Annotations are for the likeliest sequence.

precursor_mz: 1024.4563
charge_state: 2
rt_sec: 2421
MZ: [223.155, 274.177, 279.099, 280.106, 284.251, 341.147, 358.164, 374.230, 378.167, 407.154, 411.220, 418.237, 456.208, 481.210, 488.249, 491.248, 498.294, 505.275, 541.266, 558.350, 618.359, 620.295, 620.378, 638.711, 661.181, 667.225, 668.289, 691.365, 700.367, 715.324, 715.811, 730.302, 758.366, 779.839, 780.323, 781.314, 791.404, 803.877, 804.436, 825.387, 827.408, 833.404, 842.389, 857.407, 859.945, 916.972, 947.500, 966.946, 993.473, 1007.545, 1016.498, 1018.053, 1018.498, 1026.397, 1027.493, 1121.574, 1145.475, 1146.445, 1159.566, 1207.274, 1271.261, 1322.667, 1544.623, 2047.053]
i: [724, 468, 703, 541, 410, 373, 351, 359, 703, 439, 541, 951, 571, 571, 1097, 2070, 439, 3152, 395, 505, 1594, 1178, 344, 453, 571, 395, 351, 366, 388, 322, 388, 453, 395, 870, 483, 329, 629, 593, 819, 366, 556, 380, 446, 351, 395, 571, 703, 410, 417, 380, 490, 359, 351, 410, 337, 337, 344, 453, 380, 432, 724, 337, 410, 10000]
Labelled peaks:
| m/z | ion |
|---|---|
| 418.237 | y4 |
| 505.275 | y5 +S |
| 618.359 | y6 +I |
| 804.436 | y7 +W |
| 1121.574 | y10 +DTT |
| 966.946 | y16++ |
| 279.099 | b2 +DY |
| 378.167 | b3 +V |
| 491.248 | b4 +L |
| 620.295 | b5 +E |
| 780.323 | b6 +C[Carbamidomethyl] |
| 488.249 | y5-NH3 |
Candidates:
1) DYVLEC[Carbamidomethyl]M[Oxidation]DTTWISSVGR - 0.99
Modified residues: carbamidomethylation on C6 and oxidation on M7
Calculated monoisotopic mass: 2046.9027 Da
Error: -2.3 ppm
Intensity explained: 29%
Backbone bonds with an ion: 11 of 16
Protein's organism: Caulobacter vibrioides
Order not fixed by the main ion series: D8-T10, S14-R17

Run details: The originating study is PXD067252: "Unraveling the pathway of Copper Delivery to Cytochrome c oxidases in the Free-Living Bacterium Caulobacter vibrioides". The analysed material came from Caulobacter vibrioides NA1000. Conditions of this sample: strain: NA1000; material: whole cells. Digest: trypsin. Instrument | timsTOF Pro.